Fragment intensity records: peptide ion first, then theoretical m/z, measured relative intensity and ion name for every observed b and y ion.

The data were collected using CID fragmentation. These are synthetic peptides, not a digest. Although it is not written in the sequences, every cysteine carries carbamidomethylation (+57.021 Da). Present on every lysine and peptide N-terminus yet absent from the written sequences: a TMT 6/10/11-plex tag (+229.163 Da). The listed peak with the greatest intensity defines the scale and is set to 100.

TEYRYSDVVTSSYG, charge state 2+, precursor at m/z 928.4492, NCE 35
460.2605 14 b2
514.2144 5 y5
572.7772 100 b7^2
613.2828 7 y6
622.3115 23 b8^2
623.3238 7 b3
671.8456 32 b9^2
698.8226 2 y12^2
712.3512 9 y7
722.3695 32 b10^2
763.3439 7 y13^2
765.8855 36 b11^2
779.4249 9 b4
809.4016 61 b12^2
890.9332 61 b13^2
1029.5203 2 b6
1144.5472 30 b7
1243.6156 16 b8
1342.6841 27 b9
1396.6379 14 y12
1443.7317 5 b10
1617.7958 2 b12

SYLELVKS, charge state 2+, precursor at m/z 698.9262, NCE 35
317.2022 11 b1
463.3078 27 y2
480.2656 17 b2
540.8287 13 y7^2
562.3762 20 y3
593.3496 20 b3
646.4049 100 b7^2
675.4603 33 y4
722.3922 34 b4
804.5028 22 y5
835.4763 27 b5
917.5869 17 y6
934.5447 23 b6
1080.6503 13 y7

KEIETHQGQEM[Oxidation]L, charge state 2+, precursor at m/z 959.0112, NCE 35
587.4281 17 b1
598.8556 8 b6^2
662.8849 50 b7^2
691.3956 17 b8^2
716.4707 25 b2
721.3185 8 y6
755.4249 67 b9^2
819.9462 100 b10^2
829.5547 25 b3
858.3774 25 y7
893.4639 58 b11^2
1059.6450 17 b5
1196.7040 42 b6
1324.7626 25 b7

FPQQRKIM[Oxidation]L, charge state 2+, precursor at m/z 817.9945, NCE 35
377.2386 39 b1
517.3231 2 y6^2
602.3500 5 b3
622.3874 30 b6^2
629.8788 40 y8^2
678.9294 100 b7^2
730.4086 34 b4
749.4792 5 y4
752.4471 58 b8^2
886.5096 5 b5
905.5804 2 y5
1033.6389 3 y6
1161.6975 2 y7
1243.7676 1 b6
1258.7502 55 y8
1356.8516 3 b7

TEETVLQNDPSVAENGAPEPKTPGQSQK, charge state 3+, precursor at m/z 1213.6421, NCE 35
376.2757 2 y1
504.3343 1 y2
589.3031 3 b3
591.3663 3 y3
690.3508 6 b4
714.9324 37 y9^2
719.4249 1 y4
789.4192 14 b5
827.9800 29 y11^2
863.4986 5 y12^2
873.4991 20 y6
892.0093 7 y13^2
902.5032 11 b6
949.0308 9 y14^2
974.5468 10 y7
1013.5521 3 y15^2
1030.5618 9 b7
1049.0707 12 y16^2
1098.6049 3 y17^2
1144.6047 4 b8
1190.6472 100 y19^2
1248.1608 2 y20^2
1259.6317 67 b9
1305.1823 8 y21^2
1331.8047 1 y8
1333.1897 5 b21^2
1369.2115 3 y22^2
1383.7135 8 b22^2
1425.7535 9 y23^2
1428.8575 14 y9
1524.7799 3 b25^2
1525.8115 4 y25^2
1542.7849 3 b12
1557.9000 1 y10
1590.3329 3 y26^2
1613.8220 2 b13
1632.3252 2 b27^2
1654.9529 15 y11
1725.9900 1 y12
1742.8646 7 b14
1783.0115 1 y13
1856.9075 2 b15
1913.9290 2 b16
1984.9661 8 b17

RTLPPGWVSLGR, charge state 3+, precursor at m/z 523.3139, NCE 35
173.1159 4 y3^2
175.1190 16 y1
193.6393 11 b1^2
216.6319 2 y4^2
232.1404 8 y2
244.1631 31 b2^2
266.1661 2 y5^2
300.7052 24 b3^2
345.2245 19 y3
349.2315 70 b4^2
359.2057 4 y6^2
386.2713 6 b1
387.7165 2 y7^2
397.7579 46 b5^2
426.2687 30 b6^2
432.2565 100 y4
436.2429 22 y8^2
484.7693 62 y9^2
487.3190 11 b2
519.3083 5 b7^2
531.3250 59 y5
541.3113 6 y10^2
568.8425 77 b8^2
600.4031 32 b3
612.3585 95 b9^2
668.9006 32 b10^2
697.4558 84 b4
717.4042 24 y6
774.4257 44 y7
794.5086 1 b5
851.5300 22 b6
871.4785 59 y8
968.5312 21 y9
1037.6094 9 b7
1081.6152 6 y10

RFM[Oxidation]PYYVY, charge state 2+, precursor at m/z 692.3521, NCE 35
281.1496 4 y2
386.2713 2 b1
470.7492 9 b5^2
533.3397 2 b2
552.2809 54 b6^2
601.8151 100 b7^2
680.3751 8 b3
704.3290 3 y5
940.4912 3 b5
1103.5546 10 b6
1202.6229 3 b7

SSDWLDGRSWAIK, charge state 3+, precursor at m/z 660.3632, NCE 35
317.2022 1 b1
376.2757 14 y1
404.2343 1 b2
489.3598 8 y2
495.3083 1 y6^2
519.2612 35 b3
523.8190 100 y7^2
560.3969 9 y3
573.7907 6 b8^2
581.3325 3 y8^2
617.3067 3 b9^2
637.8746 1 y9^2
705.3405 4 b4
710.3464 1 b10^2
730.9142 61 y10^2
745.8649 2 b11^2
746.4763 7 y4
788.4277 3 y11^2
802.4069 5 b12^2
818.4246 5 b5
831.9437 4 y12^2
833.5082 10 y5
933.4515 54 b6
990.4730 1 b7

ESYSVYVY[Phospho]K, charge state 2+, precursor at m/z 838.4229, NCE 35
359.2128 18 b1
376.2757 11 y1
446.2448 15 b2
609.3082 28 b3
619.3054 33 y2
696.3402 39 b4
718.3738 30 y3
795.4086 64 b5
881.4371 100 y4
958.4719 37 b6
980.5056 22 y5
1057.5403 28 b7
1067.5376 36 y6
1230.6010 12 y7
1300.5699 11 b8
1317.6329 24 y8